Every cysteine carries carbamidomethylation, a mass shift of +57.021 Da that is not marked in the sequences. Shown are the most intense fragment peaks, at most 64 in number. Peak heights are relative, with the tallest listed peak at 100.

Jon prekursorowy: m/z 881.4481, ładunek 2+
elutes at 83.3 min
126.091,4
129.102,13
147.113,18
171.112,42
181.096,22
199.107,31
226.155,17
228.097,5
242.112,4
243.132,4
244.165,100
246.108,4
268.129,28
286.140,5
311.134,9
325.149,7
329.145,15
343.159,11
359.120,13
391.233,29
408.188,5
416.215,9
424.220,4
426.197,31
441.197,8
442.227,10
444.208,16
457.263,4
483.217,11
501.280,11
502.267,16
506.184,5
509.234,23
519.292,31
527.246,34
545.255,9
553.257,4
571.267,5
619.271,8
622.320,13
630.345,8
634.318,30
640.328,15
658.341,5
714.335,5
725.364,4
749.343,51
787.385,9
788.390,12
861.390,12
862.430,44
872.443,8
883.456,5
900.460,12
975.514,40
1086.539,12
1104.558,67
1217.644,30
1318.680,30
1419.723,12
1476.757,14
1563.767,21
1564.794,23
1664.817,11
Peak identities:
  129.102 y1-H2O+
  147.113 y1+
  171.112 a2+
  181.096 b2-H2O+
  199.107 b2+
  226.155 y2-H2O+
  228.097 internal TSG-H2O
  243.132 internal IE
  244.165 y2+
  246.108 internal TSG
  268.129 b3-H2O+
  286.140 b3+
  325.149 b4-H2O+
  343.159 b4+
  359.120 internal DDQ
  391.233 y3+
  416.215 a5+
  426.197 b5-H2O+
  444.208 b5+
  457.263 internal TIEL
  501.280 y4-H2O+
  502.267 y4-NH3+
  506.184 internal DDQF
  519.292 y4+
  527.246 b6-H2O+
  545.255 b6+
  630.345 a7+
  634.318 y5+
  640.328 b7-H2O+
  658.341 b7+
  749.343 y6+
  787.385 b8+
  862.430 y7+
  872.443 p-H2O++
  900.460 b9+
  975.514 y8+
  1086.539 y9-H2O+
  1104.558 y9+
  1217.644 y10+
  1318.680 y11+
  1419.723 y12+
  1476.757 y13+
  1563.767 y14+
  1664.817 y15+
Sequences that fit:
1) PTSGTTIELIDDQFPK: confident, 99%
Mods: none
Elemental formula: C78H124N18O28
Calculated mass: 1760.8832 Da
Explained intensity: 83%
Bond coverage: 15 of 15
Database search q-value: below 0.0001
From protein: Acyl-CoA desaturase 1 (OLE1, P21147)
Location: 2-17
Measured neutral mass: 1760.882 Da
Order not fixed by the main ion series: none

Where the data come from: Source organism: Saccharomyces cerevisiae. Sample details: strain: S288c (ATCC 204508); material: tryptic digest of whole cells with spiked-in protein digests; spike-in mixture: sample 1. The digestion used trypsin. Note that the data were acquired on Q Exactive with HCD fragmentation.